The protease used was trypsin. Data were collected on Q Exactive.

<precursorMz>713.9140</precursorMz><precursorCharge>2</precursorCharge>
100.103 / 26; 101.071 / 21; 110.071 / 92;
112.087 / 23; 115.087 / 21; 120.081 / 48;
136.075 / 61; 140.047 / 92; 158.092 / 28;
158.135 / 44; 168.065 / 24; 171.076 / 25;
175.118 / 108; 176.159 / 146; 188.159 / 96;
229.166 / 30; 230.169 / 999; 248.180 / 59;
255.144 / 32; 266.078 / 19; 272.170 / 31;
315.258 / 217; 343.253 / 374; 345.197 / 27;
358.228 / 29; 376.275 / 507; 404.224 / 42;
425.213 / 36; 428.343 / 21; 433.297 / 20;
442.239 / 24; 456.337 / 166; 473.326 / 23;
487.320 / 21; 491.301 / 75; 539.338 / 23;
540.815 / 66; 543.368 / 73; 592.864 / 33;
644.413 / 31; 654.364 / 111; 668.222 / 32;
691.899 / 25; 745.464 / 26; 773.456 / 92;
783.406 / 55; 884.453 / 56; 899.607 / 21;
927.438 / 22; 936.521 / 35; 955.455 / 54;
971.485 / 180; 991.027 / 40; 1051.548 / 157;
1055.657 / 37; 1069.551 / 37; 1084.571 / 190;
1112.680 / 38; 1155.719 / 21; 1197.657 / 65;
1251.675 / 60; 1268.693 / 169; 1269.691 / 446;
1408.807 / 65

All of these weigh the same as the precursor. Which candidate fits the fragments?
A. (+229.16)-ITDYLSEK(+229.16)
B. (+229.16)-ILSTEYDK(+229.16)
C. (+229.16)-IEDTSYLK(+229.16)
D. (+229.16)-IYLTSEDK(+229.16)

The answer is (+229.16)-ILSTEYDK(+229.16), option B. The number of matched b and y ions is 4 for A, 14 for B, 4 for C and 6 for D.

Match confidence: confident
Identified fragments: immonium Y 136.075, intact tag 230.169, a1 315.258, b1 343.253, y1 376.275, a2 428.343, b2 456.337, y2 491.301, b3 543.368, b4 644.413, y3 654.364, a5 745.464, b5 773.456, y4 783.406, y5 884.453, b6 936.521, y6 971.485, b7 1051.548, y7 1084.571